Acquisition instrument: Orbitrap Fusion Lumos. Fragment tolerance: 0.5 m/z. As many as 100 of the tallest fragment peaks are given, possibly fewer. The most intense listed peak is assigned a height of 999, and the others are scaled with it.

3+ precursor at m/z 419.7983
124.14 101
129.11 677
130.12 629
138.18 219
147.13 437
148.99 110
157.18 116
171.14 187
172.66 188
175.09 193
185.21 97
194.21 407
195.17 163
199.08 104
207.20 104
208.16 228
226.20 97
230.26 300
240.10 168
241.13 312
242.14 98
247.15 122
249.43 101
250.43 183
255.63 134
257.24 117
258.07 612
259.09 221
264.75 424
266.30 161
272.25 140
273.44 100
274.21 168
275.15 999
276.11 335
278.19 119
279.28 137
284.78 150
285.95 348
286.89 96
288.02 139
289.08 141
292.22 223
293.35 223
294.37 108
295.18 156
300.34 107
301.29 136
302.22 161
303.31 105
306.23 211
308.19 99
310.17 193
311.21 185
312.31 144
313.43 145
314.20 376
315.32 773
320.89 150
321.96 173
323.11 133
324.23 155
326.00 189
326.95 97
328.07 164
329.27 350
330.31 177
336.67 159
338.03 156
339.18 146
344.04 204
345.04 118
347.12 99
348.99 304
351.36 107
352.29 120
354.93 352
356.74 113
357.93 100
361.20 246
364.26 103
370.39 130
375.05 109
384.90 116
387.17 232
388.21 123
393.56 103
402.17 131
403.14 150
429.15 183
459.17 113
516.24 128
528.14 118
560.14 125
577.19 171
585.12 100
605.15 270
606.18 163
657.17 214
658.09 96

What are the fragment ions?
- 129.11: y1-H2O
- 147.13: y1
- 275.15: b2
- 351.36: y5^2

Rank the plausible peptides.
HHS(ph)DS(ph)EEEK
P(correct): 99%

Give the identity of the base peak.
The ion b2 gives the peak at m/z 275.15; it corresponds to the first 2 residues (HH), charge 1+.

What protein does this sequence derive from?
Zinc finger CCCH domain-containing protein 4 (Zc3h4, Q6ZPZ3), residues 90 to 98.

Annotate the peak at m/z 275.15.
The signal at m/z 275.15 is annotated b2: the first 2 residues (HH), charge 1+.